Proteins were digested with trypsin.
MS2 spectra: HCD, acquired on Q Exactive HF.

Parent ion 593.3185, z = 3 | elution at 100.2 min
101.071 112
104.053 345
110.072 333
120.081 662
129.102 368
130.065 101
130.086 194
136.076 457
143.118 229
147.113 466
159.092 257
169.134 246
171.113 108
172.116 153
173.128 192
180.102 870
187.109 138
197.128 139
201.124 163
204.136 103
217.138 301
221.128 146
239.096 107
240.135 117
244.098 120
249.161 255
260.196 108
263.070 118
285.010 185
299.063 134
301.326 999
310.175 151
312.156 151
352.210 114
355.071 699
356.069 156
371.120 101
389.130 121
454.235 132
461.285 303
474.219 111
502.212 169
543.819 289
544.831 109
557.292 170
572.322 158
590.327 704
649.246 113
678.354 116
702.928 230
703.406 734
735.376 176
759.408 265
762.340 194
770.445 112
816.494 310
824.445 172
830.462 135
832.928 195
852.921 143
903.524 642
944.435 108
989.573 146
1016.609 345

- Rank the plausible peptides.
  LM[Oxidation]DGSEILSLLESARK - 0.99

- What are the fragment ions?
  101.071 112 n/a
104.053 345 Imm-M
110.072 333 n/a
120.081 662 n/a
129.102 368 y1-H2O
130.065 101 n/a
130.086 194 y1-NH3
136.076 457 n/a
143.118 229 n/a
147.113 466 y1
159.092 257 n/a
169.134 246 n/a
171.113 108 n/a
172.116 153 n/a
173.128 192 n/a
180.102 870 n/a
187.109 138 n/a
197.128 139 b2-CH4SO
201.124 163 n/a
204.136 103 n/a
217.138 301 n/a
221.128 146 n/a
239.096 107 n/a
240.135 117 n/a
244.098 120 n/a
249.161 255 n/a
260.196 108 n/a
263.070 118 n/a
285.010 185 n/a
299.063 134 n/a
301.326 999 n/a
310.175 151 n/a
312.156 151 b3-CH4SO
352.210 114 y6++
355.071 699 n/a
356.069 156 n/a
371.120 101 n/a
389.130 121 internal-DGSE
454.235 132 n/a
461.285 303 y4
474.219 111 n/a
502.212 169 n/a
543.819 289 n/a
544.831 109 n/a
557.292 170 n/a
572.322 158 y5-H2O
590.327 704 y5
649.246 113 b6
678.354 116 n/a
702.928 230 n/a
703.406 734 y6
735.376 176 n/a
759.408 265 y14++
762.340 194 b7
770.445 112 n/a
816.494 310 y7
824.445 172 n/a
830.462 135 n/a
832.928 195 y15++
852.921 143 n/a
903.524 642 y8
944.435 108 b9-H2O
989.573 146 n/a
1016.609 345 y9

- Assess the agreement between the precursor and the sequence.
  Theory gives m/z 593.3170; the error is then +2.5 ppm.

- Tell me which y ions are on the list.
  y1, y4, y5, y6, y7, y8, y9, y14 and y15.

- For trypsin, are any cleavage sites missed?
  1 skipped, after R15.

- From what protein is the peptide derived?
  Band 4.1-like protein 3 (Epb41l3, Q9WV92), residues 631 to 646.